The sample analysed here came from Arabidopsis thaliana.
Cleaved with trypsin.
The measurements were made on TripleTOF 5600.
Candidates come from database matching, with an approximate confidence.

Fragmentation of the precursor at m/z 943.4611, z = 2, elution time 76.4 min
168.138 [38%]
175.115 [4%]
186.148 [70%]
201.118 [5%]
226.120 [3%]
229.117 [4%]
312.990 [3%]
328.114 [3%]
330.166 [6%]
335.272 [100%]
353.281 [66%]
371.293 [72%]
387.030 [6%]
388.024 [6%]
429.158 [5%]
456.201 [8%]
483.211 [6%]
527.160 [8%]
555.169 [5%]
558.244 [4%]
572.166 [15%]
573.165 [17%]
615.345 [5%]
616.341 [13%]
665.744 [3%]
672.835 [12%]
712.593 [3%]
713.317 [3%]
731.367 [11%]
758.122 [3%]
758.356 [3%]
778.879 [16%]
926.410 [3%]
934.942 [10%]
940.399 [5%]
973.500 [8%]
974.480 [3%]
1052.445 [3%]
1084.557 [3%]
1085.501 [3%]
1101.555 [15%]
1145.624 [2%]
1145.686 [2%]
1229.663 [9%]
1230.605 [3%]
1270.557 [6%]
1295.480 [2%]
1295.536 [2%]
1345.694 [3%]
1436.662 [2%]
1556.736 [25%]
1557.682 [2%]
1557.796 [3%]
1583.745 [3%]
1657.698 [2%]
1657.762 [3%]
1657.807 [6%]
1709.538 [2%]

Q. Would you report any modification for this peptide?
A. Nope.

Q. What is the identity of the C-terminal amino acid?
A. Arginine, i.e. R.

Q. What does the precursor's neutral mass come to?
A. Taking the proton mass 1.00728 off the m/z and then multiplying by 2 gives 1884.908 Da.

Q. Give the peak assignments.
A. 616.341 [y5]; 731.367 [y6 +D]; 973.500 [y8 +EL]; 1101.555 [y9 +Q]; 1229.663 [y10 +K]; 672.835 [y11++ +D]; 1556.736 [y13 +PD]; 778.879 [y13++]; 1657.807 [y14 +T]; 229.117 [b2 +DI]; 330.166 [b3 +T]; 1583.745 [b14]; 934.942 [precursor-NH3++]; 328.114 [internal-PDD]

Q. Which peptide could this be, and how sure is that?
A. DITPDDKQELDEALQR
Probability correct: 0.99